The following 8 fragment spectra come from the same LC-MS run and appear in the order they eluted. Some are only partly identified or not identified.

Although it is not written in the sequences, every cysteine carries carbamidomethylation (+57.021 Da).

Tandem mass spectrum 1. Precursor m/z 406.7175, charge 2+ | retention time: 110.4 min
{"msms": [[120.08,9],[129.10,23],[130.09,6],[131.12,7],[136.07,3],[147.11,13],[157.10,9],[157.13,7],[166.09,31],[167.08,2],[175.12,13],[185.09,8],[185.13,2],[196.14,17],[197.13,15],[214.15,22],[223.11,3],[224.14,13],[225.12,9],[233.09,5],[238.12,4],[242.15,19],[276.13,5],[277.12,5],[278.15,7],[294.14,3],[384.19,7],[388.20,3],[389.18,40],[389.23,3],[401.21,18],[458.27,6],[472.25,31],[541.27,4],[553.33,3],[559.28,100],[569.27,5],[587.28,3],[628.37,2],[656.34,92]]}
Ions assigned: 175.12 is y1; 401.21 is y3; 472.25 is y4; 559.28 is y5; 656.34 is y6; 157.10 is b2; 384.19 is y3-NH3; 541.27 is y5-H2O; 129.10 is a2; 167.08 is internal PS-H2O; 185.09 is internal PS; 197.13 is internal VP
Rank 1: GVPSAPER
Confidence in the match: secure
PTMs: none | Molecular formula: C34H57N11O12 | Observed mass: 811.420 Da

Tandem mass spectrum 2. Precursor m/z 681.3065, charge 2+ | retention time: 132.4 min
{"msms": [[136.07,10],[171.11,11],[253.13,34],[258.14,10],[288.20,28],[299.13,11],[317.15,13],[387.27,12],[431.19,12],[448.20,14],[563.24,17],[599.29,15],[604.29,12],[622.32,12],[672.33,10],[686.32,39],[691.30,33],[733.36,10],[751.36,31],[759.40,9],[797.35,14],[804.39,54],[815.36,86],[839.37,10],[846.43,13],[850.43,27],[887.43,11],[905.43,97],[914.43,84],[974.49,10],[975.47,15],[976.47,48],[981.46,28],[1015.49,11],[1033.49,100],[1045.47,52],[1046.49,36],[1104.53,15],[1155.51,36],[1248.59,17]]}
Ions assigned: 599.29 is y5; 686.32 is y6; 815.36 is y7; 914.43 is y8; 1045.47 is y9; 317.15 is b3; 622.32 is y6-CH4SO; 751.36 is y7-CH4SO; 797.35 is y7-H2O; 850.43 is y8-CH4SO; 1155.51 is y10-H2O; 299.13 is b3-H2O
Rank 1: TSQMVESGM(ox)FTK
Confidence in the match: probable
PTMs: oxidation on M9 | Molecular formula: C56H92N14O21S2 | Observed mass: 1360.598 Da

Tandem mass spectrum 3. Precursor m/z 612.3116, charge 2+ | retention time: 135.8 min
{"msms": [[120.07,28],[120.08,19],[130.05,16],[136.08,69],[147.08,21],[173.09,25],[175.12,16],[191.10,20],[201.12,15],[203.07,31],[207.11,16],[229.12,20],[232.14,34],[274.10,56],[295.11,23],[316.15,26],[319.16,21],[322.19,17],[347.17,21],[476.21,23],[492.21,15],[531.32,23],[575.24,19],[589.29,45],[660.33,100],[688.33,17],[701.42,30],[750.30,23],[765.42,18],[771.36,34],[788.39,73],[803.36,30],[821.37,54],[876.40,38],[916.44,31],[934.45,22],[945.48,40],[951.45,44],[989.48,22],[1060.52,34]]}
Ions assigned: 120.07 is y1; 191.10 is y2; 274.10 is b3; 492.21 is b5; 821.37 is b8; 934.45 is b9; 173.09 is y2-H2O; 575.24 is b6-H2O; 688.33 is b7-H2O; 803.36 is b8-H2O; 916.44 is b9-H2O; 120.08 is imm(F)
Rank 1: TGDFATIDLVAT
Confidence in the match: secure
PTMs: none | Molecular formula: C54H86N12O20 | Observed mass: 1222.609 Da

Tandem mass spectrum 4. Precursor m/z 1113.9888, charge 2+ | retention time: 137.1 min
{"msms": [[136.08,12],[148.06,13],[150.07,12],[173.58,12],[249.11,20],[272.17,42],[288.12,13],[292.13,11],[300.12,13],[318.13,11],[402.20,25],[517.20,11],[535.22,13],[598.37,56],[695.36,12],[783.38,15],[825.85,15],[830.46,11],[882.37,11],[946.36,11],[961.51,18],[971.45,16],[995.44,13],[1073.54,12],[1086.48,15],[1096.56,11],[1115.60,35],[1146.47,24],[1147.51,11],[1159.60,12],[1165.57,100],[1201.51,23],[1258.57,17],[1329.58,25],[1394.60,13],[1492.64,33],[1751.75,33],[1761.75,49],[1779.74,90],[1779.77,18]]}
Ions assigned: 148.06 is y1; 249.11 is y2; 292.13 is b3; 535.22 is b5; 971.45 is b9; 1086.48 is b10; 318.13 is y3-H2O; 995.44 is y19-NH3(2+); 517.20 is b5-H2O; 1761.75 is b17-NH3; 288.12 is internal TGE; 136.08 is imm(Y)
Rank 1: YGAQDVSIHDNGAYTGEISTE
Confidence in the match: probable
PTMs: none | Molecular formula: C94H139N25O38 | Observed mass: 2225.963 Da

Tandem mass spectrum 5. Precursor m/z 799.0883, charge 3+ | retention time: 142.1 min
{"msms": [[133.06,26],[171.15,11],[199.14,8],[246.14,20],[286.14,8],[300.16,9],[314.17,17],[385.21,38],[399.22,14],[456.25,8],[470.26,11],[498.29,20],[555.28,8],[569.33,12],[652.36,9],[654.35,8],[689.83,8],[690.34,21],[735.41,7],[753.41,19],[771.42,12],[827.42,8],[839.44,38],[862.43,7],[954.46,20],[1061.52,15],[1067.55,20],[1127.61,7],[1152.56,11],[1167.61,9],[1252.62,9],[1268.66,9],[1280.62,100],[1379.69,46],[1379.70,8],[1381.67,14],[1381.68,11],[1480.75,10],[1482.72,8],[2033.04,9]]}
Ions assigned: 133.06 is y1; 246.14 is y2; 199.14 is b2; 314.17 is b3; 385.21 is b4; 498.29 is b5; 569.33 is b6; 771.42 is b8; 456.25 is y4-NH3; 652.36 is b7-H2O; 753.41 is b8-H2O; 2033.04 is b20-H2O; 171.15 is a2; 286.14 is internal VDA; 300.16 is internal DAI; 399.22 is internal VDAI; 470.26 is internal EQVI; 654.35 is internal PVTEQV
Rank 1: VVDAIATTPTGAQDRPVTEQVIN
Confidence in the match: probable
PTMs: none | Molecular formula: C102H171N29O37 | Observed mass: 2394.243 Da

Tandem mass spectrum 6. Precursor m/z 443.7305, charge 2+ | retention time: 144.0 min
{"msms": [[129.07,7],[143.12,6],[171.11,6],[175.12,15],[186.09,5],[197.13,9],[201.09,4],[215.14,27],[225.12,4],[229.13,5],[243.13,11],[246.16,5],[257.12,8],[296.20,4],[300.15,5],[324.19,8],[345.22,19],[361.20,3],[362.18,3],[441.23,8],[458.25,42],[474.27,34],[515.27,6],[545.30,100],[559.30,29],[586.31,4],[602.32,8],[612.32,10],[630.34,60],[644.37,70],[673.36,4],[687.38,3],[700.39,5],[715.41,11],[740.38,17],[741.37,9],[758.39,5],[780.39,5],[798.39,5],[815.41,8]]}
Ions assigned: 175.12 is y1; 361.20 is y2; 458.25 is y3; 559.30 is y4; 630.34 is y5; 758.39 is y6; 815.41 is y7; 129.07 is b2; 257.12 is b3; 441.23 is y3-NH3; 612.32 is y5-H2O; 740.38 is y6-H2O; 741.37 is y6-NH3; 798.39 is y7-NH3; 229.13 is a3
Rank 1: AGQATPWR
Confidence in the match: secure
PTMs: none | Molecular formula: C39H59N13O11 | Observed mass: 885.446 Da

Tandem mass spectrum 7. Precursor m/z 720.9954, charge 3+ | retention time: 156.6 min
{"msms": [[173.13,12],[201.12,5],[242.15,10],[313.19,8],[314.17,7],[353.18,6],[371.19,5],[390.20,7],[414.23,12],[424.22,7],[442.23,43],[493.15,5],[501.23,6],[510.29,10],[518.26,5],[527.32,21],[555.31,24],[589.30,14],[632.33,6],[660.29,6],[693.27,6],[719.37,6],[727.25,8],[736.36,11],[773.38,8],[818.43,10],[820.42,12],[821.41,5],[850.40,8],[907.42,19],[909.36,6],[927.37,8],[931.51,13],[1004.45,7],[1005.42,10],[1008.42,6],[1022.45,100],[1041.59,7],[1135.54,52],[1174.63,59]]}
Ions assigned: 390.20 is y4; 518.26 is y5; 589.30 is y6; 736.36 is y7; 850.40 is y8; 907.42 is y9; 1022.45 is y10; 1135.54 is y11; 201.12 is b2; 693.27 is b6; 927.37 is b8; 501.23 is y5-NH3; 1004.45 is y10-H2O; 1005.42 is y10-NH3; 909.36 is b8-H2O; 1008.42 is b9-H2O; 173.13 is a2; 493.15 is internal DDFD
Rank 1: SLDDFDYAVIN(deam)GNFAQEGGK
Confidence in the match: probable
PTMs: deamidation on N11 | Molecular formula: C95H137N23O35 | Observed mass: 2159.964 Da

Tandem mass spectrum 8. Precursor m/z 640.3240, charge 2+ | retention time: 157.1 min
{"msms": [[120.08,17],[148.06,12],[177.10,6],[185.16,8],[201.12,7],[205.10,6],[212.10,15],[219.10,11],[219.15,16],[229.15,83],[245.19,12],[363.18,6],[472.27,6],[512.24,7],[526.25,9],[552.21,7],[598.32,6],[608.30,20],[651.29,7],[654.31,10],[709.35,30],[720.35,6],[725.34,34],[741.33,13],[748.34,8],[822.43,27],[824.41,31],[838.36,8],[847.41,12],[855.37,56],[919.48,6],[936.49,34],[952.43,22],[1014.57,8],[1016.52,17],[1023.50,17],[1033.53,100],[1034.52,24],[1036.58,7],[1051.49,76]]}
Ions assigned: 148.06 is y1; 219.10 is y2; 847.41 is b8; 512.24 is b5-H2O; 120.08 is imm(F)
Rank 1: ESALELGFLTAE
Confidence in the match: favoured
Observed mass: 1278.633 Da

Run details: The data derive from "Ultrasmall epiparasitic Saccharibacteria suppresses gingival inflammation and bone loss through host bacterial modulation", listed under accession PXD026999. Species sampled: Schaalia odontolytica. Digestion enzyme: trypsin. Recorded on Orbitrap Fusion.